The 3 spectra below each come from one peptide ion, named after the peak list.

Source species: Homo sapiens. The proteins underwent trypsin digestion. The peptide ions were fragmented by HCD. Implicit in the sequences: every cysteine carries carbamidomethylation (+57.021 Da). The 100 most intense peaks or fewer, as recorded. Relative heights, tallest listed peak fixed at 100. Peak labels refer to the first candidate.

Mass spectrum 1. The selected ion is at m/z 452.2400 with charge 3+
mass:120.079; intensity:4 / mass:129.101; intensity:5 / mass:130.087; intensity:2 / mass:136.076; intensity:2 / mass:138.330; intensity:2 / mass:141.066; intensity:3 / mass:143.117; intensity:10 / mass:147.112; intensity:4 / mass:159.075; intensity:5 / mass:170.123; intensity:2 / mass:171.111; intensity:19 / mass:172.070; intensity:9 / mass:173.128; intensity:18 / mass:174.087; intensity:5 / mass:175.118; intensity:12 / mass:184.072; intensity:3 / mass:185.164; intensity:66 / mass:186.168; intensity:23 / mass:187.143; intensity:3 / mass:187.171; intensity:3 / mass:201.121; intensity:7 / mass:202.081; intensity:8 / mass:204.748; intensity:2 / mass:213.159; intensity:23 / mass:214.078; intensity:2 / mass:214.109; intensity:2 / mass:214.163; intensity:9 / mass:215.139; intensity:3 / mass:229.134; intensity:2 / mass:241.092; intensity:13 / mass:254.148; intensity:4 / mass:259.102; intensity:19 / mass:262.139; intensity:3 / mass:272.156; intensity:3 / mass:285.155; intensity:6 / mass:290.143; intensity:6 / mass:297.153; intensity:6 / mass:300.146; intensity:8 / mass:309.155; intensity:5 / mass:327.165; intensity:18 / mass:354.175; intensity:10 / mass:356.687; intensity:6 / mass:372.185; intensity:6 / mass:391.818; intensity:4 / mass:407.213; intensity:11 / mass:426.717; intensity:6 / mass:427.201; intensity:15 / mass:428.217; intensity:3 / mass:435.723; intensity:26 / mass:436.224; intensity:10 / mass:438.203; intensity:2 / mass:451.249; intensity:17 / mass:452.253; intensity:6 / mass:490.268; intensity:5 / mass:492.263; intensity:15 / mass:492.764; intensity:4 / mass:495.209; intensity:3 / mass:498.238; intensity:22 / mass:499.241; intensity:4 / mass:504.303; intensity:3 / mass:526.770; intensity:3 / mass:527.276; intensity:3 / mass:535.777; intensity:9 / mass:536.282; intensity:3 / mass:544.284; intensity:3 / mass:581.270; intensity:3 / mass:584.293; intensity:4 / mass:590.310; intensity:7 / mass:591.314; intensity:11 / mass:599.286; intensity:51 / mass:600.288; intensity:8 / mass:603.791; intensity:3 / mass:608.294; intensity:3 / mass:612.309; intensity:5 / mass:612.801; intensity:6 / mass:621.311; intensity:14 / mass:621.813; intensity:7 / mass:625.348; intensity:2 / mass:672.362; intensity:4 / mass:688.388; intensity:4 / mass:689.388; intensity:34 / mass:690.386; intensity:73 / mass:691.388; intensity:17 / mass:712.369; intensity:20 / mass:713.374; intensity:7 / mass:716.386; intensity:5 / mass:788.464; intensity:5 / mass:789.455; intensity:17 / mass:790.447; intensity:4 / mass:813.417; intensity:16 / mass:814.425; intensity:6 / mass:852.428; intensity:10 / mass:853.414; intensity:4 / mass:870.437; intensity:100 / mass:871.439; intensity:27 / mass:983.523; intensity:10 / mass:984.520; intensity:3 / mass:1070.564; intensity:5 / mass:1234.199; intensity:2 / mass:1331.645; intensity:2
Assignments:
| m/z | ion |
|---|---|
| 141.066 | internal GT-H2O |
| 143.117 | a2 |
| 159.075 | internal GT |
| 171.111 | b2 |
| 172.070 | internal GN |
| 173.128 | internal SI-CO |
| 174.087 | internal NS-CO |
| 175.118 | y1 |
| 187.143 | internal TL-CO |
| 201.121 | internal SI |
| 202.081 | internal NS |
| 215.139 | internal TL |
| 241.092 | internal GNS-H2O |
| 254.148 | internal IGT-H2O |
| 259.102 | internal GNS |
| 272.156 | internal IGT |
| 285.155 | b3 |
| 290.143 | y2 |
| 300.146 | y5^2+ |
| 354.175 | b4-H2O |
| 356.687 | y6^2+ |
| 372.185 | b4 |
| 407.213 | y7^2+ |
| 426.717 | y8-H2O^2+ |
| 427.201 | y3 |
| 435.723 | y8^2+ |
| 436.224 | y8^2+ 13C |
| 492.263 | y9^2+ |
| 492.764 | y9^2+ 13C |
| 498.238 | y4 |
| 499.241 | y4 13C |
| 526.770 | y10-H2O^2+ |
| 527.276 | y10-H2O^2+ 13C |
| 535.777 | y10^2+ |
| 536.282 | y10^2+ 13C |
| 581.270 | y5-H2O |
| 584.293 | y11-NH3^2+ |
| 599.286 | y5 |
| 600.288 | y5 13C |
| 612.309 | y12-H2O^2+ |
| 612.801 | y12-NH3^2+ |
| 621.311 | y12^2+ |
| 621.813 | y12^2+ 13C |
| 712.369 | y6 |
| 713.374 | y6 13C |
| 813.417 | y7 |
| 814.425 | y7 13C |
| 852.428 | y8-H2O |
| 853.414 | y8-NH3 |
| 870.437 | y8 |
| 871.439 | y8 13C |
| 983.523 | y9 |
| 984.520 | y9 13C |
| 1070.564 | y10 |
Candidate peptides:
- LGNSIGTLTAHDR [confident, 99%]
Theoretical neutral mass: 1353.7001 Da

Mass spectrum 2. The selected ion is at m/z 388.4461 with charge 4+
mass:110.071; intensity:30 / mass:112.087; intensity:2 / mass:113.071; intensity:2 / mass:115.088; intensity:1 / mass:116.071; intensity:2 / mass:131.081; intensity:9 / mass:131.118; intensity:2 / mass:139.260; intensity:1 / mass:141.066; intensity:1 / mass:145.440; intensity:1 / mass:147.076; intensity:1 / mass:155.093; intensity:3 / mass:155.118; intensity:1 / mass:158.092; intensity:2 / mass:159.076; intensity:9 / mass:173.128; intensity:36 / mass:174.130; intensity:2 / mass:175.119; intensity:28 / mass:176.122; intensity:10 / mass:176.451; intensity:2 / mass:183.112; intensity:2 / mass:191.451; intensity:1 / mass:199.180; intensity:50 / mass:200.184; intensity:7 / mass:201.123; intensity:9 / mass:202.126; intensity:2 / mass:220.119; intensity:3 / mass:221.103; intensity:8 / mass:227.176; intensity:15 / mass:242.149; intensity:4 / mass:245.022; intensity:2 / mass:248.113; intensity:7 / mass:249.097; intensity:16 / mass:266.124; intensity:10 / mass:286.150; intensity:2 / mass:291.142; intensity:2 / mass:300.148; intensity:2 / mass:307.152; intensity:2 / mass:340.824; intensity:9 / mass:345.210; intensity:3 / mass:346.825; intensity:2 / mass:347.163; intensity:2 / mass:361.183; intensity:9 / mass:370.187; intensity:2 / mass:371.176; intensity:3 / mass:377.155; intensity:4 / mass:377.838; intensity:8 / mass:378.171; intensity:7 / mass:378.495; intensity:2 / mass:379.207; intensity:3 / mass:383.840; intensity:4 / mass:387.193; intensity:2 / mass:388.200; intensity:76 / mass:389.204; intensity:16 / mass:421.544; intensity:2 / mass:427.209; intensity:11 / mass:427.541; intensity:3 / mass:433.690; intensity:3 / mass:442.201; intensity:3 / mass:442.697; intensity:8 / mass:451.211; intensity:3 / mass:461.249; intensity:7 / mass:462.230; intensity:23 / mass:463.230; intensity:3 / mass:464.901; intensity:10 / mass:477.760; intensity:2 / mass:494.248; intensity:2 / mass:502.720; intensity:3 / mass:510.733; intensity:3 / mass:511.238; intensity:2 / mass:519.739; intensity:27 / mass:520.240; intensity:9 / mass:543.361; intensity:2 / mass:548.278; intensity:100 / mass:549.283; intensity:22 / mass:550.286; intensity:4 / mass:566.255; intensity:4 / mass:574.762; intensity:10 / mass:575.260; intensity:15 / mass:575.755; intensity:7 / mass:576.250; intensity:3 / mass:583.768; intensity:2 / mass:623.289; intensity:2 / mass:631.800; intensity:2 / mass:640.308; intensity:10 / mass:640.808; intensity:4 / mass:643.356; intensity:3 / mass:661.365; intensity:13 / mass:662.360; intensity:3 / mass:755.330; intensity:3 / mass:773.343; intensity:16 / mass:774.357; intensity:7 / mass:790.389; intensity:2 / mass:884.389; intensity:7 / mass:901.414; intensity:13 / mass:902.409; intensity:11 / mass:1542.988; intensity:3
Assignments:
| m/z | ion |
|---|---|
| 110.071 | immonium H |
| 112.087 | immonium R-NH3 |
| 131.081 | a2 |
| 141.066 | b2-H2O |
| 158.092 | y1-NH3 |
| 159.076 | b2 |
| 173.128 | internal SL-CO |
| 174.130 | internal SL-CO 13C |
| 175.119 | y1 |
| 176.122 | y1 13C |
| 183.112 | internal SL-H2O |
| 199.180 | internal LL-CO |
| 200.184 | internal LL-CO 13C |
| 201.123 | internal SL |
| 202.126 | internal SL 13C |
| 227.176 | internal LL |
| 242.149 | internal LQ |
| 266.124 | internal QH |
| 286.150 | y2-H2O |
| 291.142 | y5-H2O^2+ |
| 300.148 | y5^2+ |
| 346.825 | y9^3+ |
| 361.183 | y3 |
| 379.207 | internal LQH |
| 427.209 | y11^3+ |
| 427.541 | y11^3+ 13C |
| 442.201 | y8-H2O^2+ |
| 442.697 | y8-NH3^2+ |
| 451.211 | y8^2+ |
| 462.230 | y4 |
| 463.230 | y4 13C |
| 464.901 | y12^3+ |
| 510.733 | y9-H2O^2+ |
| 511.238 | y9-H2O^2+ 13C |
| 519.739 | y9^2+ |
| 520.240 | y9^2+ 13C |
| 574.762 | y10-H2O^2+ |
| 575.260 | y10-NH3^2+ |
| 583.768 | y10^2+ |
| 631.800 | y11-NH3^2+ |
| 640.308 | y11^2+ |
| 640.808 | y11^2+ 13C |
| 884.389 | y8-NH3 |
| 901.414 | y8 |
Candidate peptides:
- ASLLQHQSSHTGER [confident, 99%]
Theoretical neutral mass: 1549.7597 Da

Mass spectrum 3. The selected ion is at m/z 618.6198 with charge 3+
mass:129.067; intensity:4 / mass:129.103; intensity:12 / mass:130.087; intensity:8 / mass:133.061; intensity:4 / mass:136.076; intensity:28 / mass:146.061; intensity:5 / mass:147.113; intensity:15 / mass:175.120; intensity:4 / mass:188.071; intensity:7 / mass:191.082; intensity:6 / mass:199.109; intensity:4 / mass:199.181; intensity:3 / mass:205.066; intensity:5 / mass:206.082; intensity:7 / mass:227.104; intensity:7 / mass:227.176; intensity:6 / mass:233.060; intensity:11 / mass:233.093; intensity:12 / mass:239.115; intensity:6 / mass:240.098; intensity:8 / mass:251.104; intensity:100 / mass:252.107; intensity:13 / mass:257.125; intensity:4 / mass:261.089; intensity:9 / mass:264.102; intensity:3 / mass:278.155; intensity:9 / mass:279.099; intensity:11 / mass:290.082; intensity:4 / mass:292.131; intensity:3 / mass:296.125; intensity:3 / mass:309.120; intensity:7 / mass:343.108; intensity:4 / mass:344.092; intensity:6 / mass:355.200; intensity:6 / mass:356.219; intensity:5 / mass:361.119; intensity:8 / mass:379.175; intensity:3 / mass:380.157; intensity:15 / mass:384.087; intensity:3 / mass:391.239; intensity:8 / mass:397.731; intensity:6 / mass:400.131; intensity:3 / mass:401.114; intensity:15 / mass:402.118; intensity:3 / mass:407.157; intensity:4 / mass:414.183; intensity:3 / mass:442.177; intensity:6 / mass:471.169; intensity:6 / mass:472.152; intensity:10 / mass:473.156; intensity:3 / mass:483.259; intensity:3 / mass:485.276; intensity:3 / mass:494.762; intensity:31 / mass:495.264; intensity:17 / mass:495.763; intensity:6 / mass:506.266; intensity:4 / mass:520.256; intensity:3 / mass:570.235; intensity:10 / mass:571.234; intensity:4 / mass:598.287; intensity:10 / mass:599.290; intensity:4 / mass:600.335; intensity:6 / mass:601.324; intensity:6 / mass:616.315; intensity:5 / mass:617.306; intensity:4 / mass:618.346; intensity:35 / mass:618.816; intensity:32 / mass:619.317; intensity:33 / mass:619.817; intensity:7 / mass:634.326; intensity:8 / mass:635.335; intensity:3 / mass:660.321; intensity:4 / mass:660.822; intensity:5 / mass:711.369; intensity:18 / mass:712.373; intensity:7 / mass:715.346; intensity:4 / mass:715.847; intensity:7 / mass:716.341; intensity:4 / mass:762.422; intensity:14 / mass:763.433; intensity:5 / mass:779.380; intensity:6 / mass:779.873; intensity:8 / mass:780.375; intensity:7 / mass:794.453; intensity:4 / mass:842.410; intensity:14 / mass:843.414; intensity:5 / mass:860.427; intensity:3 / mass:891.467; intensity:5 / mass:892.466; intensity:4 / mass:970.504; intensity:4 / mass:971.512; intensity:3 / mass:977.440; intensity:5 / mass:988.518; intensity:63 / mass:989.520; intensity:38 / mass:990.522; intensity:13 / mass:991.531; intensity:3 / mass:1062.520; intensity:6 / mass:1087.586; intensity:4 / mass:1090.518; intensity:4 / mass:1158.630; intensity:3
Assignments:
| m/z | ion |
|---|---|
| 129.103 | y1-H2O |
| 130.087 | y1-NH3 |
| 136.076 | immonium Y |
| 147.113 | y1 |
| 199.109 | internal PE-CO |
| 227.104 | internal PE |
| 251.104 | a2 |
| 252.107 | a2 13C |
| 261.089 | b2-H2O |
| 278.155 | y2 |
| 279.099 | b2 |
| 290.082 | internal Q[+0.9840]C |
| 292.131 | internal YQ |
| 355.200 | internal PEK |
| 361.119 | internal Q[+0.9840]CA |
| 391.239 | y3 |
| 407.157 | b3 |
| 483.259 | internal PEKQ |
| 485.276 | internal KQDI |
| 494.762 | y8^2+ |
| 495.264 | y8^2+ 13C |
| 495.763 | y8^2+ 13C2 |
| 506.266 | y4 |
| 598.287 | internal PEKQD |
| 599.290 | internal PEKQD 13C |
| 616.315 | y5-H2O |
| 634.326 | y5 |
| 711.369 | internal PEKQDI |
| 712.373 | internal PEKQDI 13C |
| 715.346 | y12-H2O^2+ |
| 762.422 | y6 |
| 779.380 | y13-H2O^2+ |
| 779.873 | y13-NH3^2+ |
| 780.375 | y13-NH3^2+ 13C |
| 891.467 | y7 |
| 892.466 | y7 13C |
| 970.504 | y8-H2O |
| 971.512 | y8-H2O 13C |
| 988.518 | y8 |
| 989.520 | y8 13C |
| 990.522 | y8 13C2 |
| 991.531 | y8 13C3 |
| 1087.586 | y9 |
| 1158.630 | y10 |
Candidate peptides:
- DYQQ[+0.9840]CAVPEKQDIMK [fairly confident, 95%]
Theoretical neutral mass: 1852.8335 Da